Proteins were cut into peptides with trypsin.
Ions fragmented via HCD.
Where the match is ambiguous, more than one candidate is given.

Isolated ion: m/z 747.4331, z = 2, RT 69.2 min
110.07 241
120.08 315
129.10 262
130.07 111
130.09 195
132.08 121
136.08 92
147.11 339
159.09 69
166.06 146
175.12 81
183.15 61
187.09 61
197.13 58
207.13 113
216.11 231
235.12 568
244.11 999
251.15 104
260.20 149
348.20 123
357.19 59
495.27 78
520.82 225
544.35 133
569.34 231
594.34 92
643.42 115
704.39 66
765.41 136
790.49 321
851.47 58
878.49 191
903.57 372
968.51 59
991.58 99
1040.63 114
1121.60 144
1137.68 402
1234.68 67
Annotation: y1 at 147.11, y2 at 260.20, y5 at 544.35, y6 at 643.42, y7 at 790.49, y8 at 903.57, y9 at 1040.63, y9^2+ at 520.82, y10 at 1137.68, y10^2+ at 569.34, b2 at 244.11, b3 at 357.19, b6 at 704.39, b10 at 1121.60, b11 at 1234.68, y1-18 at 129.10, y1-17 at 130.09, b9-18^2+ at 495.27, a2 at 216.11, internal-PH-28 at 207.13, internal-PH at 235.12, internal-HL at 251.15, internal-LPH at 348.20, internal-PHLFV at 594.34, imm(H) at 110.07, imm(F) at 120.08, imm(W) at 159.09
Rank 1: GWLPHLFVGNLLK
Estimated probability: 99%
Modified residues: none
Precursor mass error: -2.5 ppm
Explained intensity: 83%
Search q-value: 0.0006
Precursor neutral mass: 1492.852 Da
Peptide ends: one end was not made by the enzyme